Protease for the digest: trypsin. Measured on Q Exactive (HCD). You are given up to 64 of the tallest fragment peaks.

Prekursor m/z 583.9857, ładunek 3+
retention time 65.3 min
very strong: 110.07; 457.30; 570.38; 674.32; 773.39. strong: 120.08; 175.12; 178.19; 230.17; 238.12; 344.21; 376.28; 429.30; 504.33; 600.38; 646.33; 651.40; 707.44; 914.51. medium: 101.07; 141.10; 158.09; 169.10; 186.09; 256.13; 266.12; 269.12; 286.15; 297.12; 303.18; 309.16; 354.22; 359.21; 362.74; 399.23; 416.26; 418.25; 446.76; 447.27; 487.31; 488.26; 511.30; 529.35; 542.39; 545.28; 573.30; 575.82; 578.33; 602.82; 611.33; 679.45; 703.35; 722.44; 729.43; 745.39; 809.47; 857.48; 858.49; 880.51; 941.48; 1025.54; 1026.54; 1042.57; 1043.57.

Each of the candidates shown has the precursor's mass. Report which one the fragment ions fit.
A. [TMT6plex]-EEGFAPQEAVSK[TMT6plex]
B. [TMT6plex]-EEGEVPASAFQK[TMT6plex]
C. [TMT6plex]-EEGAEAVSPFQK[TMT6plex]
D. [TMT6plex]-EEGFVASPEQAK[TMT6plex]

B, [TMT6plex]-EEGEVPASAFQK[TMT6plex]. Number of matched b and y ions: 4 for A, 12 for B, 7 for C and 4 for D.

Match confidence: confident, 99%
Annotation:
mz,ion
376.28,y1
504.33,y2
651.40,y3
722.44,y4
809.47,y5
880.51,y6
359.21,b1
488.26,b2
545.28,b3
674.32,b4
773.39,b5
941.48,b7
487.31,y2-NH3
646.33,a4
745.39,a5
238.12,internal PAS-H2O
256.13,internal PAS
101.07,Q immonium
120.08,F immonium
230.17,intact tag
Further peaks fit a co-eluting peptide: [TMT6plex]-NILHQGQEAILQR [z=3] - y1 175.12, y2 303.18, y3 416.26, b2 457.30, y4 529.35, b3 570.38, y5 600.38, b4 707.44, y6 729.43, y7 857.48, y8 914.51, y9 1042.57